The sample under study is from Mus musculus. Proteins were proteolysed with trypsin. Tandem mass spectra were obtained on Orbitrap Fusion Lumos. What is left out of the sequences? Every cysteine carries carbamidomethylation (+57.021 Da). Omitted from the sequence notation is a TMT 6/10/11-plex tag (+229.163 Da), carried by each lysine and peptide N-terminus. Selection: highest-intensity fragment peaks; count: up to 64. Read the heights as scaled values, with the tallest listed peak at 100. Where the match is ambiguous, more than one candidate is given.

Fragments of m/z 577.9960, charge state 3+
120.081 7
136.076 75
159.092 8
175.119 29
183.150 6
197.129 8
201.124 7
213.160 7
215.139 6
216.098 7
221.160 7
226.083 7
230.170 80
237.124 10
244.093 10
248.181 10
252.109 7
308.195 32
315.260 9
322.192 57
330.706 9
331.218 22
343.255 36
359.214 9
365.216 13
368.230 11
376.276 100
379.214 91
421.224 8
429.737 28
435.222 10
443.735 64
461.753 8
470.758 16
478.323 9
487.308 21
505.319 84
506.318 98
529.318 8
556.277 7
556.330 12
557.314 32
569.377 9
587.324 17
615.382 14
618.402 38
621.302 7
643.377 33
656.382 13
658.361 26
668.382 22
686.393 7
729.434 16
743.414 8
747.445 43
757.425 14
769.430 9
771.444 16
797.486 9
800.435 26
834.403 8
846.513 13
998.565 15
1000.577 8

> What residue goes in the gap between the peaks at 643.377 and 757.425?
A difference of 114.048 is observed; it matches asparagine (N), residue mass 114.043.

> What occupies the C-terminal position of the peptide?
The residue is lysine (K).

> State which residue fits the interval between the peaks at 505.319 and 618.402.
The gap amounts to 113.083; the matching residue is leucine or isoleucine (L/I) at residue mass 113.084.

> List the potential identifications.
LYHNEVEIEK, probability 99%

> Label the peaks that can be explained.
{"y1": 376.28, "b2": 506.32, "b4²⁺": 379.21, "y2": 505.32, "cleaved tag": 230.17, "immonium Y": 136.08, "b5²⁺": 443.74, "b3²⁺": 322.19, "y4": 747.45, "y3": 618.40, "b1": 343.26, "b3": 643.38, "y2-H2O": 487.31, "y4-H2O": 729.43, "a3": 615.38, "b4": 757.43, "y5": 846.51, "NE internal": 244.09, "b5-NH3²⁺": 435.22, "a1": 315.26, "a2": 478.32, "NE-H2O internal": 226.08, "NE-CO internal": 216.10, "HN internal": 252.11}
Probable co-eluting peptide: TPEVSGYTYEK, charge 3, m/z 577.98; its peaks: b3 557.31, b4 656.38, y3 668.38, b5 743.41, y4 769.43, b6 800.44